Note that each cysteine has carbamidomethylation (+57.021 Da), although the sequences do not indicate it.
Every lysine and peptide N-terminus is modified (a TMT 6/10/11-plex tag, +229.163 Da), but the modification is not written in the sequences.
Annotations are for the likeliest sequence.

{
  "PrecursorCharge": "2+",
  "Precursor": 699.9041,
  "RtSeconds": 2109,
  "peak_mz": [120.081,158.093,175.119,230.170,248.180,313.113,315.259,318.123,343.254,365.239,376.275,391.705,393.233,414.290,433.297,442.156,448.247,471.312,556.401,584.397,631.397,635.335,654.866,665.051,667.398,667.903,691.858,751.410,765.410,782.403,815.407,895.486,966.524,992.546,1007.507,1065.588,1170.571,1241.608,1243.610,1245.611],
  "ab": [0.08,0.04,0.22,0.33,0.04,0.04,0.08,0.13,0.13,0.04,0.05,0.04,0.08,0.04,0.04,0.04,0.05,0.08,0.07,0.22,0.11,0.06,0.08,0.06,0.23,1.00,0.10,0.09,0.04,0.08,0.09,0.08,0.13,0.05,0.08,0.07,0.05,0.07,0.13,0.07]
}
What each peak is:
- y1+, 175.12
- y7+, 815.41
- b1+, 343.25
- b2+, 414.29
- b3+, 471.31
- b4+, 584.40
- y1-NH3+, 158.09
- y7-CH4SO+, 751.41
- y10-CH4SO+, 992.55
- a1+, 315.26
- a4+, 556.40
- prec-CH4SO++, 667.90
- intact tag, 230.17
Possible identities: {"IAGIPPEVM[+15.9949]AR": "99%"}
Modifications: oxidation on M9
Precursor mass error: +2.3 ppm
Intensity explained: 54%
Backbone bonds with an ion: 5 of 10
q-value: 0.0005
Source protein: Polyribonucleotide nucleotidyltransferase (pnp, A0ABX6NLN8)
Location: 517-527
Taxon: Oceanidesulfovibrio marinus
Further peaks fit a co-eluting peptide: YNQFLAVCR/2 at m/z 700.37, with b3+ 635.34, y6+ 765.41, b4+ 782.40, b5+ 895.49, b6+ 966.52, y8+ 1007.51, b7+ 1065.59

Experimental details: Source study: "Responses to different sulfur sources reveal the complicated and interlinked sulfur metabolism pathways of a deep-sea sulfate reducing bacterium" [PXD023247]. The sample analysed here came from Oceanidesulfovibrio marinus. Sample conditions: run type: fraction series; strain: CS1; material: cells. The peptides come from proteins digested with trypsin. Fragmentation by HCD; spectra measured on Q Exactive Plus.